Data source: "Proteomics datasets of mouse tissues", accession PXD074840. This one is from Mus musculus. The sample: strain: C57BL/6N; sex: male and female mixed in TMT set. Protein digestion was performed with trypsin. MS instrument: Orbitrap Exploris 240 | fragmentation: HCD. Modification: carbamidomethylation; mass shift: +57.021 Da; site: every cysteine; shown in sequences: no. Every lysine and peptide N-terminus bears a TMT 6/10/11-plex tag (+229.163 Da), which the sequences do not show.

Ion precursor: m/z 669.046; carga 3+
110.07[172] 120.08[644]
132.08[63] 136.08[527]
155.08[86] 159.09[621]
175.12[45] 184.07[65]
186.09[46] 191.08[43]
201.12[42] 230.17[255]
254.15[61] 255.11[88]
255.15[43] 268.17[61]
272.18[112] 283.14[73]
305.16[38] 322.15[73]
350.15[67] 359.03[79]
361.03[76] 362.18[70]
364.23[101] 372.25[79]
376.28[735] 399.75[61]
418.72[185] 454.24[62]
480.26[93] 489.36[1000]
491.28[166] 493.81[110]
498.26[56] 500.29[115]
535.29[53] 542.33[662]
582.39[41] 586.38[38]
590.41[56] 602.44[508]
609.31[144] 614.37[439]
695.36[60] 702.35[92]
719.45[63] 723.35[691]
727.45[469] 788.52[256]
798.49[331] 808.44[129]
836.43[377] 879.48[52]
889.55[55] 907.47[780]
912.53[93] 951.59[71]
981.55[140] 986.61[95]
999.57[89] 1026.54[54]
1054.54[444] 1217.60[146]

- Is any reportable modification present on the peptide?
  No modification to report.

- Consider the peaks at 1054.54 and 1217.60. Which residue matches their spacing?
  It works out to 163.06, which fits tyrosine (Y) (residue mass 163.06).

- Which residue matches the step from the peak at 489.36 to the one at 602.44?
  Between the peaks lies a gap of 113.08, matching leucine or isoleucine (L/I), for which the residue mass is 113.08.

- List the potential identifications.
  SYENLAFYWILK
Assignment confidence: 0.99

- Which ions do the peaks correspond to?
  - 489.36: y2
- 907.47: b6
- 376.28: y1
- 723.35: b4
- 120.08: imm. F
- 159.09: imm. W
- 136.08: imm. Y
- 602.44: y3
- 1054.54: b7
- 836.43: b5
- 788.52: y4
- 230.17: whole tag
- 1217.60: b8
- 609.31: b3
- 808.44: a5
- 480.26: b2
- 322.15: int YW-CO
- 951.59: y5
- 350.15: int YW
- 695.36: a4
- 1026.54: a7
- 879.48: a6

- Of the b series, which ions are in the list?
  b2, b3, b4, b5, b6, b7 and b8.

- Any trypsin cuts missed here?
  No, none.

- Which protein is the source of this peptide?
  Retinoid-inducible serine carboxypeptidase (Scpep1, Q920A5), residues 417 to 428.

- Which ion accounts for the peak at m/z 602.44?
  The ion y3 accounts for m/z 602.44: the last 3 residues (ILK), charge 1+.